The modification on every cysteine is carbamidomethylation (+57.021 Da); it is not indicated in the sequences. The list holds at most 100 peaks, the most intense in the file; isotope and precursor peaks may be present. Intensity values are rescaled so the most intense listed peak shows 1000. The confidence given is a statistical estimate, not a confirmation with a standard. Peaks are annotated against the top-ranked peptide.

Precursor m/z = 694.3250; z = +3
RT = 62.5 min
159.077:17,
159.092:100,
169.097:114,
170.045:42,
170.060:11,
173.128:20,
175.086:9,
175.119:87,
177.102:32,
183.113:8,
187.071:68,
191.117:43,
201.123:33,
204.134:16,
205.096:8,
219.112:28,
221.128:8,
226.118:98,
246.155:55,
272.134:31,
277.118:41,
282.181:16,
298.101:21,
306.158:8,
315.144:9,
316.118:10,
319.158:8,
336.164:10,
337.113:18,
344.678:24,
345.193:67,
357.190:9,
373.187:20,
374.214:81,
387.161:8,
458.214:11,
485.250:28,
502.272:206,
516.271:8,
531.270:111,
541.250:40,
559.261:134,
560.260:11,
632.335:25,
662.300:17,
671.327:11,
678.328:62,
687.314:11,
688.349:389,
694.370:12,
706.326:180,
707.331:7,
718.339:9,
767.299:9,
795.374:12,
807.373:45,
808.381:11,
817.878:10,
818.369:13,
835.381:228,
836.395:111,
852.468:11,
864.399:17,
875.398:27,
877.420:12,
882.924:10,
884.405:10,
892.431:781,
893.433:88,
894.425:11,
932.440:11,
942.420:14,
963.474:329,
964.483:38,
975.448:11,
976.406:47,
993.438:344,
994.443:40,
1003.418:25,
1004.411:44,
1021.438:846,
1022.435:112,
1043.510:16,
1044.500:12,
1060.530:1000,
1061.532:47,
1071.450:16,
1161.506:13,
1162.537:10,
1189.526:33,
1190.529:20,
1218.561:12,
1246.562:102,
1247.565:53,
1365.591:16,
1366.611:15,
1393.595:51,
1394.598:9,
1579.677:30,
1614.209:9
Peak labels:
| m/z | ion |
|---|---|
| 159.077 | int EG-CO |
| 159.092 | imm W |
| 169.097 | int PA |
| 175.119 | y1 |
| 177.102 | int GF-CO |
| 187.071 | int EG |
| 205.096 | int GF |
| 226.118 | int PAG |
| 246.155 | y2 |
| 272.134 | b2 |
| 277.118 | int FE |
| 315.144 | int WQ |
| 336.164 | y5-NH3++ |
| 344.678 | y5++ |
| 357.190 | y3-NH3 |
| 373.187 | int PAGF |
| 374.214 | y3 |
| 458.214 | b3 |
| 485.250 | y4-NH3 |
| 502.272 | y4 |
| 531.270 | a4 |
| 541.250 | b4-H2O |
| 559.261 | b4 |
| 560.260 | b4 M+1 |
| 671.327 | y5-NH3 |
| 688.349 | y5 |
| 706.326 | b5 |
| 707.331 | b5 M+1 |
| 807.373 | a6 |
| 808.381 | a6 M+1 |
| 835.381 | b6 |
| 892.431 | y7 |
| 893.433 | y7 M+1 |
| 963.474 | y8 |
| 964.483 | y8 M+1 |
| 993.438 | a8 |
| 994.443 | a8 M+1 |
| 1003.418 | b8-H2O |
| 1004.411 | b8-NH3 |
| 1021.438 | b8 |
| 1022.435 | b8 M+1 |
| 1043.510 | y9-NH3 |
| 1060.530 | y9 |
| 1061.532 | y9 M+1 |
| 1189.526 | b10 |
| 1190.529 | b10 M+1 |
| 1246.562 | b11 |
| 1247.565 | b11 M+1 |
| 1393.595 | b12 |
| 1394.598 | b12 M+1 |
| 1579.677 | b13 |
Proposed peptide: RDWTFEGEPAGFWQQAR
P(correct): 99%
Molecular formula: C95H129N27O27; Bond coverage: 14 of 16; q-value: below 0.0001; Measured neutral mass: 2079.953 Da; Residues whose order the peaks leave open: R1-D2, G7-E8

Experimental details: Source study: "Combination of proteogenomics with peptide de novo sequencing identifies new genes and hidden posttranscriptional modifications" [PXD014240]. The biological material was derived from Sordaria macrospora. Sample conditions: strain: R19027 (wild type); genotype: wild type; genome: PRJNA391581; material: mycelium; time: 7 days; medium: BMM liquid medium; method: trypsin digestion, pH 8. The sample was digested using trypsin.